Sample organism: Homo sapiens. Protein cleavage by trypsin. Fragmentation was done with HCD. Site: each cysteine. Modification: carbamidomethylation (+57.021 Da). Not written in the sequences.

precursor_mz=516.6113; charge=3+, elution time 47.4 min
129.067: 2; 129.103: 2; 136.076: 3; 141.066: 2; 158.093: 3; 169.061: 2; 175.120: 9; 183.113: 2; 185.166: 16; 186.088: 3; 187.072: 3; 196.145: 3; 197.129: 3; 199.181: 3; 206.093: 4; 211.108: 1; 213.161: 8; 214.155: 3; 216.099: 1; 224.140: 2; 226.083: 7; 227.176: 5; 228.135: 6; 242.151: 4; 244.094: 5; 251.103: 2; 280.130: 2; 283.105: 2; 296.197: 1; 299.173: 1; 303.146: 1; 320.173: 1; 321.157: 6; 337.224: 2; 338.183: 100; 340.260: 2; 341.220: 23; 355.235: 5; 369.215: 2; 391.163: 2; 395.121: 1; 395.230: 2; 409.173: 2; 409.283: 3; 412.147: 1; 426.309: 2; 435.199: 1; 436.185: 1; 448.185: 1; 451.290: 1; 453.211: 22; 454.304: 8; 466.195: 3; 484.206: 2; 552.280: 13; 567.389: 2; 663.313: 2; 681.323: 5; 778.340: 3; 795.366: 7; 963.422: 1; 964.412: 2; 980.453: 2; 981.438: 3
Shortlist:
  IVQLLGQ(deam)NEVDYR (50%)
  IVQLLGQNEVDYR picked at isotope +1 (45%)
Deamidation and a 13C precursor both add about 1 Da.
Organism: Homo sapiens | Neutral mass: 1546.812 Da
Peaks accounted for (first sequence):
129.067: 2 [none]; 129.103: 2 [none]; 136.076: 3 [imm. Y]; 141.066: 2 [none]; 158.093: 3 [y1-17]; 169.061: 2 [none]; 175.120: 9 [y1]; 183.113: 2 [none]; 185.166: 16 [a2]; 186.088: 3 [none]; 187.072: 3 [internal-GQ(deam)]; 196.145: 3 [none]; 197.129: 3 [none]; 199.181: 3 [internal-LL-28]; 206.093: 4 [none]; 211.108: 1 [none]; 213.161: 8 [b2]; 214.155: 3 [internal-QL-28]; 216.099: 1 [internal-Q(deam)N-28]; 224.140: 2 [none]; 226.083: 7 [none]; 227.176: 5 [internal-LL]; 228.135: 6 [internal-VQ]; 242.151: 4 [internal-QL]; 244.094: 5 [internal-Q(deam)N]; 251.103: 2 [none]; 280.130: 2 [none]; 283.105: 2 [none]; 296.197: 1 [none]; 299.173: 1 [none]; 303.146: 1 [none]; 320.173: 1 [y2-18]; 321.157: 6 [y2-17]; 337.224: 2 [none]; 338.183: 100 [y2]; 340.260: 2 [none]; 341.220: 23 [b3]; 355.235: 5 [internal-QLL]; 369.215: 2 [none]; 391.163: 2 [none]; 395.121: 1 [none]; 395.230: 2 [none]; 409.173: 2 [none]; 409.283: 3 [none]; 412.147: 1 [none]; 426.309: 2 [a4]; 435.199: 1 [y3-18]; 436.185: 1 [y3-17]; 448.185: 1 [none]; 451.290: 1 [none]; 453.211: 22 [y3]; 454.304: 8 [b4]; 466.195: 3 [none]; 484.206: 2 [none]; 552.280: 13 [y4]; 567.389: 2 [b5]; 663.313: 2 [y5-18]; 681.323: 5 [y5]; 778.340: 3 [y6-17]; 795.366: 7 [y6]; 963.422: 1 [y8-18]; 964.412: 2 [y8-17]; 980.453: 2 [none]; 981.438: 3 [y8]